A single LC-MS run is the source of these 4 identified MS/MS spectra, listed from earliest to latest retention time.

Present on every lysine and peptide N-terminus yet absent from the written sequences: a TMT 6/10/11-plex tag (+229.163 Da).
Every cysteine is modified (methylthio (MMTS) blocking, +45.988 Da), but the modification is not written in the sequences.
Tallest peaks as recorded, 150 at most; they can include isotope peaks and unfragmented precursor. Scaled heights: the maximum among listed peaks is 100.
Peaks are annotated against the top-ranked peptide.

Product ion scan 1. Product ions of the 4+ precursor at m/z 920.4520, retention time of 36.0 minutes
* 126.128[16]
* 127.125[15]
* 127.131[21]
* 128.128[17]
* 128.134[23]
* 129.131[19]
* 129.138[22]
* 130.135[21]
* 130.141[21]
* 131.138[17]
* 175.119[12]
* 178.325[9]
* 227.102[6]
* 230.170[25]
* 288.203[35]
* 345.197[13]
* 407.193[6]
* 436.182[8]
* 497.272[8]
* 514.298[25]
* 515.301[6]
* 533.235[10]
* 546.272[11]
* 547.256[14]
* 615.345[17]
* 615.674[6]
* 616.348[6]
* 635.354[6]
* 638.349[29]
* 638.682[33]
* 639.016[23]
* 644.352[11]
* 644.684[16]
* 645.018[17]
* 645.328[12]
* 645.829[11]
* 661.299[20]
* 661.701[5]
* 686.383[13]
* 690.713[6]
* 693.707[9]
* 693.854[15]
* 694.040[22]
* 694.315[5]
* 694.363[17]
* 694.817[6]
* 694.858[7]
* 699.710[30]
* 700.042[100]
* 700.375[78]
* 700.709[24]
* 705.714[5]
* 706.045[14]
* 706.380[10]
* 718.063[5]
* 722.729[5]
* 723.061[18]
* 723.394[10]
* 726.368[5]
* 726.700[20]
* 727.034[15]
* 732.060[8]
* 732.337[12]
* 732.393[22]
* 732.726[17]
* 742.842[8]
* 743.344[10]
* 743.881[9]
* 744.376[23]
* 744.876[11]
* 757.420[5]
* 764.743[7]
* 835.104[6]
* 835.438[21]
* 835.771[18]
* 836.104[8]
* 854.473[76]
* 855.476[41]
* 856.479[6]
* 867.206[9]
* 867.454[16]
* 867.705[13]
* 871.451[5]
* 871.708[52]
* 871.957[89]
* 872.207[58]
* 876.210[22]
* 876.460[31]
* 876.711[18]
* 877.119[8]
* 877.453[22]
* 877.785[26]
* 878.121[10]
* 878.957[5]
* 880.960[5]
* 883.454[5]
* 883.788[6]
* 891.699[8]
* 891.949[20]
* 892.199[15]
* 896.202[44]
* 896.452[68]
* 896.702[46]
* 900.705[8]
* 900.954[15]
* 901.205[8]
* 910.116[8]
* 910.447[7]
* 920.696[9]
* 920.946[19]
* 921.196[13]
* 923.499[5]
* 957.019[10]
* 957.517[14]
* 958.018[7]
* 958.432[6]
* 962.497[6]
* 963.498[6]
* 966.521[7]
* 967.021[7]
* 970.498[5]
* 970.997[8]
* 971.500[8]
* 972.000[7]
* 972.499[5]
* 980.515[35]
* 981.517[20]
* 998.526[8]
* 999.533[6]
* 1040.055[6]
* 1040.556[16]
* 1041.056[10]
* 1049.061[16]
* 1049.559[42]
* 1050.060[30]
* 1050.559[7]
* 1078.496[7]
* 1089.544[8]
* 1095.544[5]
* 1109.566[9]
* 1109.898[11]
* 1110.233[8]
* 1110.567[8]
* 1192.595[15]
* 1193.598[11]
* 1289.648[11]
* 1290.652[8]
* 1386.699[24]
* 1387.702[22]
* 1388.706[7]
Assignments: [(175.119, "y1"), (288.203, "y2"), (514.298, "y4"), (615.345, "y5"), (686.383, "y6"), (757.420, "y7"), (854.473, "y8"), (1078.496, "y10"), (694.315, "y13 2+"), (742.842, "y14 2+"), (345.197, "b1"), (547.256, "b3"), (661.299, "b4"), (732.337, "b5"), (958.432, "b7"), (743.881, "b10 2+"), (497.272, "y4-NH3"), (923.499, "y9-H3PO4"), (980.515, "y10-H3PO4"), (1095.544, "y11-H3PO4"), (1192.595, "y12-H3PO4"), (1289.648, "y13-H3PO4"), (645.328, "y13-H3PO4 2+"), (1386.699, "y14-H3PO4"), (693.854, "y14-H3PO4 2+"), (957.019, "b12-H3PO4 2+"), (1049.061, "b14-H3PO4 2+"), (1089.544, "b14-NH3 2+"), (407.193, "int. PPPD"), (230.170, "intact tag"), (126.128, "reporter ion"), (127.125, "reporter ion"), (127.131, "reporter ion"), (128.128, "reporter ion"), (128.134, "reporter ion"), (129.131, "reporter ion"), (129.138, "reporter ion"), (130.135, "reporter ion"), (130.141, "reporter ion"), (131.138, "reporter ion"), (515.301, "y4 iso1"), (616.348, "y5 iso1"), (645.829, "y13-H3PO4 2+ iso1"), (694.817, "y13 2+ iso1"), (743.344, "y14 2+ iso1"), (855.476, "y8 iso1"), (856.479, "y8 iso2"), (957.517, "b12-H3PO4 2+ iso1"), (958.018, "b12-H3PO4 2+ iso2"), (981.517, "y10-H3PO4 iso1"), (1193.598, "y12-H3PO4 iso1"), (1290.652, "y13-H3PO4 iso1"), (1387.702, "y14-H3PO4 iso1"), (1388.706, "y14-H3PO4 iso2")]
Best match: N[Deamidated]SDNAPEKGNKS[Phospho]PSPPPDGS[Phospho]PAATPEIR - 0.90

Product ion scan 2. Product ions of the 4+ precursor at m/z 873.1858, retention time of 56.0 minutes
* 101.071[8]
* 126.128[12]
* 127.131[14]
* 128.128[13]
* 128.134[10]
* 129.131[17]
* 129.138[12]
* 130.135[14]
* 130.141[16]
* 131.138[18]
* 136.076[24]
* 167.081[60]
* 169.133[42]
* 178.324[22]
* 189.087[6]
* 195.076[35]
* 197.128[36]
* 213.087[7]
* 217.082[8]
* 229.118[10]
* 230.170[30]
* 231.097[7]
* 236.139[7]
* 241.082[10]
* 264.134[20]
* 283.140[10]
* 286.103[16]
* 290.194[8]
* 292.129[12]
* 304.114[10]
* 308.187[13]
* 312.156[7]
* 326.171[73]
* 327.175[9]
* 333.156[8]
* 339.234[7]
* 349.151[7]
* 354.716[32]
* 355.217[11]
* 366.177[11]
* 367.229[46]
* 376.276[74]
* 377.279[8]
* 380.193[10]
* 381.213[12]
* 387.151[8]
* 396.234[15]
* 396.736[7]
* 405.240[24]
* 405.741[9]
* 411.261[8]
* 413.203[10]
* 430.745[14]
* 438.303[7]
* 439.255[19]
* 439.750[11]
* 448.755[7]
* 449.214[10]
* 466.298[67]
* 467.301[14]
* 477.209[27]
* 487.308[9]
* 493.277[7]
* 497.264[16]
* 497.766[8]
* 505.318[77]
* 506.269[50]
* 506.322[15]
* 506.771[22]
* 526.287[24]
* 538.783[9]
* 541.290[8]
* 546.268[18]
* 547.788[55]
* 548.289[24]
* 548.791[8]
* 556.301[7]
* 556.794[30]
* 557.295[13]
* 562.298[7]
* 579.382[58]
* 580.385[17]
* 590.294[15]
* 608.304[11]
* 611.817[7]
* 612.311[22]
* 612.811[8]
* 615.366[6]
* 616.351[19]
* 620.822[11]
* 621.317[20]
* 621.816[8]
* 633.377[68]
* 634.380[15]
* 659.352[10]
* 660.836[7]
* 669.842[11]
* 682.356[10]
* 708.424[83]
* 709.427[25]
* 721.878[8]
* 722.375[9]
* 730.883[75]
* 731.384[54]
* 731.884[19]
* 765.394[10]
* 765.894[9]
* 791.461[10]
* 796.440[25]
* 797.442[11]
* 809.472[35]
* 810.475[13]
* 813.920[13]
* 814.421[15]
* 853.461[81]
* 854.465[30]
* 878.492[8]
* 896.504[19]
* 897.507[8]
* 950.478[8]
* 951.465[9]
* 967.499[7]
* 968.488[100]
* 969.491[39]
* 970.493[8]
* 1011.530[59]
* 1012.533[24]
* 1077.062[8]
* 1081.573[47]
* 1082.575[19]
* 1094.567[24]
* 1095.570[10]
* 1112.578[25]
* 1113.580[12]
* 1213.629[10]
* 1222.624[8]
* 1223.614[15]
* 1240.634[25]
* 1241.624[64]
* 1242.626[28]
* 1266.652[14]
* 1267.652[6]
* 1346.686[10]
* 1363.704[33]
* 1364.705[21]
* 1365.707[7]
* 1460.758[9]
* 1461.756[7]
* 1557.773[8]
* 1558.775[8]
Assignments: [(376.276, "y1"), (505.318, "y2"), (633.377, "y3"), (796.440, "y4"), (853.461, "y5"), (968.488, "y6"), (1081.573, "y7"), (541.290, "y7 2+"), (1266.652, "y9"), (1363.704, "y10"), (682.356, "y10 2+"), (1460.758, "y11"), (730.883, "y11 2+"), (367.229, "b1"), (466.298, "b2"), (579.382, "b3"), (290.194, "b3 2+"), (708.424, "b4"), (354.716, "b4 2+"), (809.472, "b5"), (405.240, "b5 2+"), (896.504, "b6"), (448.755, "b6 2+"), (1011.530, "b7"), (506.269, "b7 2+"), (1112.578, "b8"), (556.794, "b8 2+"), (1240.634, "b9"), (620.822, "b9 2+"), (487.308, "y2-H2O"), (615.366, "y3-H2O"), (616.351, "y3-NH3"), (308.187, "y3-H2O 2+"), (950.478, "y6-H2O"), (951.465, "y6-NH3"), (1346.686, "y10-NH3"), (721.878, "y11-H2O 2+"), (722.375, "y11-NH3 2+"), (765.394, "y12-H2O 2+"), (813.920, "y13-H2O 2+"), (791.461, "b5-H2O"), (396.234, "b5-H2O 2+"), (878.492, "b6-H2O"), (439.750, "b6-H2O 2+"), (497.264, "b7-H2O 2+"), (1094.567, "b8-H2O"), (547.788, "b8-H2O 2+"), (1222.624, "b9-H2O"), (1223.614, "b9-NH3"), (611.817, "b9-H2O 2+"), (612.311, "b9-NH3 2+"), (660.836, "b10-NH3 2+"), (339.234, "a1"), (438.303, "a2"), (169.133, "int. PV-CO"), (189.087, "int. TS"), (197.128, "int. PV"), (213.087, "int. ET-H2O"), (217.082, "int. DT"), (229.118, "int. VE"), (231.097, "int. ET"), (264.134, "int. YQ-CO"), (283.140, "int. PGQ"), (286.103, "int. TSD-H2O"), (292.129, "int. YQ"), (304.114, "int. TSD"), (326.171, "int. PVE"), (349.151, "int. GYQ"), (380.193, "int. PPGQ"), (439.255, "int. PVEI"), (493.277, "int. PPGQL"), (608.304, "int. PPGQLN[Deamidated]"), (101.071, "Q immonium"), (136.076, "Y immonium"), (230.170, "intact tag"), (126.128, "reporter ion"), (127.131, "reporter ion"), (128.128, "reporter ion"), (128.134, "reporter ion"), (129.131, "reporter ion"), (129.138, "reporter ion"), (130.135, "reporter ion"), (130.141, "reporter ion"), (131.138, "reporter ion"), (327.175, "int. PVE iso1"), (355.217, "b4 2+ iso1"), (377.279, "y1 iso1"), (396.736, "b5-H2O 2+ iso1"), (405.741, "b5 2+ iso1"), (467.301, "b2 iso1"), (497.766, "b7-H2O 2+ iso1"), (506.322, "y2 iso1"), (506.771, "b7 2+ iso1"), (548.289, "b8-H2O 2+ iso1"), (548.791, "b8-H2O 2+ iso2"), (557.295, "b8 2+ iso1"), (580.385, "b3 iso1"), (612.811, "b9-NH3 2+ iso1"), (634.380, "y3 iso1"), (709.427, "b4 iso1"), (731.384, "y11 2+ iso1"), (731.884, "y11 2+ iso2"), (765.894, "y12-H2O 2+ iso1"), (797.442, "y4 iso1"), (810.475, "b5 iso1"), (814.421, "y13-H2O 2+ iso1"), (854.465, "y5 iso1"), (897.507, "b6 iso1"), (969.491, "y6 iso1"), (970.493, "y6 iso2"), (1012.533, "b7 iso1"), (1082.575, "y7 iso1"), (1095.570, "b8-H2O iso1"), (1113.580, "b8 iso1"), (1267.652, "y9 iso1"), (1364.705, "y10 iso1"), (1365.707, "y10 iso2"), (1461.756, "y11 iso1")]
Best match: HVLETSDTQPVEIS[Phospho]PSPPGQLN[Deamidated]GYQEK - 0.90

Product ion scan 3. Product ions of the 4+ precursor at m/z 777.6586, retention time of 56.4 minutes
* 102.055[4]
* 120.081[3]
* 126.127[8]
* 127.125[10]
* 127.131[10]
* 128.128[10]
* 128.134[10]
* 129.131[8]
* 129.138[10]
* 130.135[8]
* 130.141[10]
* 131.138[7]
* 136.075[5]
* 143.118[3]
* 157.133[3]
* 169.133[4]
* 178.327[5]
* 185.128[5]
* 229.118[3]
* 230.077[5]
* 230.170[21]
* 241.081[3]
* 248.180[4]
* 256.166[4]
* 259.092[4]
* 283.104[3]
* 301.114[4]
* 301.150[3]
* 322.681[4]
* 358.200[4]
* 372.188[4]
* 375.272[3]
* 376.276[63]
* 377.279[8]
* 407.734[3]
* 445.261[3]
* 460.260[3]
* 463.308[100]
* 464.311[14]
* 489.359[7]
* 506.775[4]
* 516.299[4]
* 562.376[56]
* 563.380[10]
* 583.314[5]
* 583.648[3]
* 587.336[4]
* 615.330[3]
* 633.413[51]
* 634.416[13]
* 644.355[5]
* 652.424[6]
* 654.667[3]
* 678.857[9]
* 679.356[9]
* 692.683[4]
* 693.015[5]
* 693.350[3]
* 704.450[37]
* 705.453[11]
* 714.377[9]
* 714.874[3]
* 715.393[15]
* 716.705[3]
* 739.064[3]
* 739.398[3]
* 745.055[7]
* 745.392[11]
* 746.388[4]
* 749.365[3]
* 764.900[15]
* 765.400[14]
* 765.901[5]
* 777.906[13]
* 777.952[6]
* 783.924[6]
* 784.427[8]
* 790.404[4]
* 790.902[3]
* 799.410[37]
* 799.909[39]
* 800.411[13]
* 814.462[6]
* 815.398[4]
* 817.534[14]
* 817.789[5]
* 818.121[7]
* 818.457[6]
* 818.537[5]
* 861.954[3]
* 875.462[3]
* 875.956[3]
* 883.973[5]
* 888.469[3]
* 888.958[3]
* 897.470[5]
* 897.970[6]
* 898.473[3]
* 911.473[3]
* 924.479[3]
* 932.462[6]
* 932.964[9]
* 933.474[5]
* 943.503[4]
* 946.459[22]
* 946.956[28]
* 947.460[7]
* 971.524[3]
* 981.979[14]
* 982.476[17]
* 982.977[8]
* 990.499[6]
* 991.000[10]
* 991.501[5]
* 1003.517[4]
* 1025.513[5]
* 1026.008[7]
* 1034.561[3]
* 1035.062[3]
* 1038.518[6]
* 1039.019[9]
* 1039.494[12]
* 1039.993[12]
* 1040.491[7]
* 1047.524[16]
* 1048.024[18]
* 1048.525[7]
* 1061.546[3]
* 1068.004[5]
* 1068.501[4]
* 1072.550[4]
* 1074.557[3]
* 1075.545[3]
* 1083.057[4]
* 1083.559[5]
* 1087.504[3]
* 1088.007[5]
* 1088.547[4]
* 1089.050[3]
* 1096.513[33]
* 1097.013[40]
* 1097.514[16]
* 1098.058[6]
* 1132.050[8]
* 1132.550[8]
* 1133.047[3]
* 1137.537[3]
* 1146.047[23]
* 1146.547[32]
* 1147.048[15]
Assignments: [(376.276, "y1"), (463.308, "y2"), (562.376, "y3"), (633.413, "y4"), (704.450, "y5"), (817.534, "y6"), (1083.057, "y19 2+"), (445.261, "b2"), (516.299, "b3"), (587.336, "b4"), (644.355, "b5"), (715.393, "b6"), (814.462, "b7"), (943.503, "b8"), (1072.550, "b9"), (678.857, "b11 2+"), (714.377, "b12 2+"), (764.900, "b13 2+"), (946.459, "b16 2+"), (981.979, "b17 2+"), (1039.494, "b18 2+"), (1068.004, "b19 2+"), (1096.513, "b20 2+"), (1146.047, "b21 2+"), (1074.557, "y19-NH3 2+"), (799.410, "b14-H3PO4 2+"), (897.470, "b16-H3PO4 2+"), (990.499, "b18-H3PO4 2+"), (1047.524, "b20-H3PO4 2+"), (1087.504, "b20-H2O 2+"), (1137.537, "b21-NH3 2+"), (157.133, "int. LA-CO"), (185.128, "int. LA"), (229.118, "int. VE"), (230.077, "int. N[Deamidated]GG"), (241.081, "int. EE-H2O"), (256.166, "int. LAA"), (259.092, "int. EE"), (301.114, "int. AN[Deamidated]GG"), (102.055, "E immonium"), (230.170, "intact tag"), (126.127, "reporter ion"), (127.125, "reporter ion"), (127.131, "reporter ion"), (128.128, "reporter ion"), (128.134, "reporter ion"), (129.131, "reporter ion"), (129.138, "reporter ion"), (130.135, "reporter ion"), (130.141, "reporter ion"), (131.138, "reporter ion"), (377.279, "y1 iso1"), (464.311, "y2 iso1"), (563.380, "y3 iso1"), (634.416, "y4 iso1"), (679.356, "b11 2+ iso1"), (705.453, "y5 iso1"), (714.874, "b12 2+ iso1"), (765.400, "b13 2+ iso1"), (765.901, "b13 2+ iso2"), (799.909, "b14-H3PO4 2+ iso1"), (800.411, "b14-H3PO4 2+ iso2"), (897.970, "b16-H3PO4 2+ iso1"), (898.473, "b16-H3PO4 2+ iso2"), (946.956, "b16 2+ iso1"), (947.460, "b16 2+ iso2"), (982.476, "b17 2+ iso1"), (982.977, "b17 2+ iso2"), (991.000, "b18-H3PO4 2+ iso1"), (991.501, "b18-H3PO4 2+ iso2"), (1039.993, "b18 2+ iso1"), (1040.491, "b18 2+ iso2"), (1048.024, "b20-H3PO4 2+ iso1"), (1048.525, "b20-H3PO4 2+ iso2"), (1068.501, "b19 2+ iso1"), (1083.559, "y19 2+ iso1"), (1088.007, "b20-H2O 2+ iso1"), (1097.013, "b20 2+ iso1"), (1097.514, "b20 2+ iso2"), (1146.547, "b21 2+ iso1"), (1147.048, "b21 2+ iso2")]
Best match: SQAAGAVEEQRATS[Phospho]PVAN[Deamidated]GGVLAAVSK - 0.90

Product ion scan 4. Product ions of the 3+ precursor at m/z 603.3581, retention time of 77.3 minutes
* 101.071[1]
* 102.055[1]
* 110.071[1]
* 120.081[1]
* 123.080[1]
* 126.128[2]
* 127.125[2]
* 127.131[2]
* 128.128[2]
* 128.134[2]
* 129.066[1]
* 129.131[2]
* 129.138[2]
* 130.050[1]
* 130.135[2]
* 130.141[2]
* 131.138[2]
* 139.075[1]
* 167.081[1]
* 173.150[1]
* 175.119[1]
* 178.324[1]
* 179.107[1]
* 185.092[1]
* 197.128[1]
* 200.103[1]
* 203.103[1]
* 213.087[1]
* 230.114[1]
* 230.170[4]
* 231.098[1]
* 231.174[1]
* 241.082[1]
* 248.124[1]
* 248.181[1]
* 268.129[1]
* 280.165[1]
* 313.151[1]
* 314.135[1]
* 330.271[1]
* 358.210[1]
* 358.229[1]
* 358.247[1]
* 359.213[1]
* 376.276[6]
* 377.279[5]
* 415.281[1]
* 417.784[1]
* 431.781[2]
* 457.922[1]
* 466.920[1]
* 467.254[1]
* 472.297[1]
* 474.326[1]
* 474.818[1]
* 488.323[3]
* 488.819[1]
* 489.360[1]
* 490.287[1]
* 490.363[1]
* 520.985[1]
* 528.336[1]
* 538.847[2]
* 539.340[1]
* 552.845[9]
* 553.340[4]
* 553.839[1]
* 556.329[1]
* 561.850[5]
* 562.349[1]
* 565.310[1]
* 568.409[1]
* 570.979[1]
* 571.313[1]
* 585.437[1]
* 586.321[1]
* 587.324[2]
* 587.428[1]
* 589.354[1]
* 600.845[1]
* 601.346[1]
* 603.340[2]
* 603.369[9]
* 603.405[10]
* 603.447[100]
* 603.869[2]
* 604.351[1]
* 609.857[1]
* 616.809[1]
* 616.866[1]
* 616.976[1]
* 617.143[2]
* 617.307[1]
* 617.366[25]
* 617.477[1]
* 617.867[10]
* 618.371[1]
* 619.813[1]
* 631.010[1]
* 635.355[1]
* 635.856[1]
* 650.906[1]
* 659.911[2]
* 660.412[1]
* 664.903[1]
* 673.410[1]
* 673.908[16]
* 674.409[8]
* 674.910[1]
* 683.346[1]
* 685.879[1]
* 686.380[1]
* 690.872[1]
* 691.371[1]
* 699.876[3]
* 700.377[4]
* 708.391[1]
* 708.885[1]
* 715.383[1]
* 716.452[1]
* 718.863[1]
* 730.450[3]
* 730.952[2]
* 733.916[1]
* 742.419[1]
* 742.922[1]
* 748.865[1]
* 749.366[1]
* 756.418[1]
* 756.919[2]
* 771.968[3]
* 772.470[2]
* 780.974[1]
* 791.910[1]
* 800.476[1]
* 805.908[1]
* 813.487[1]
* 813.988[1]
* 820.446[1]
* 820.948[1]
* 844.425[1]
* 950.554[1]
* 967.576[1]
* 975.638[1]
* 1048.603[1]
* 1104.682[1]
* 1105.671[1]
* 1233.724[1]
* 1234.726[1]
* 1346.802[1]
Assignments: [(248.124, "y2"), (587.428, "b1"), (358.247, "b2 2+"), (431.781, "b3 2+"), (975.638, "b4"), (488.323, "b4 2+"), (1104.682, "b5"), (552.845, "b5 2+"), (1233.724, "b6"), (617.366, "b6 2+"), (1346.802, "b7"), (673.908, "b7 2+"), (730.450, "b8 2+"), (780.974, "b9 2+"), (129.066, "y1-H2O"), (230.114, "y2-H2O"), (231.098, "y2-NH3"), (664.903, "b7-H2O 2+"), (771.968, "b9-H2O 2+"), (185.092, "int. TT-H2O"), (203.103, "int. TT"), (101.071, "Q immonium"), (102.055, "E immonium"), (120.081, "F immonium"), (230.170, "intact tag"), (126.128, "reporter ion"), (127.125, "reporter ion"), (127.131, "reporter ion"), (128.128, "reporter ion"), (128.134, "reporter ion"), (129.131, "reporter ion"), (129.138, "reporter ion"), (130.135, "reporter ion"), (130.141, "reporter ion"), (131.138, "reporter ion"), (231.174, "intact tag iso1"), (617.867, "b6 2+ iso1"), (618.371, "b6 2+ iso2"), (674.409, "b7 2+ iso1"), (674.910, "b7 2+ iso2"), (730.952, "b8 2+ iso1"), (772.470, "b9-H2O 2+ iso1"), (1234.726, "b6 iso1")]
Best match: KQFLEELLTTQ - 0.99

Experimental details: Organism: Mus musculus. Conditions of this sample: strain: C57BL/6J; material: quadriceps muscle; extract: TiO2 phosphopeptide enrichment (acetyl-lysine flow-through); sex: male; mixed groups: young, aged, aged + Corylin, pooled reference. Digestion enzyme: trypsin. The spectra were recorded on Orbitrap Fusion Lumos.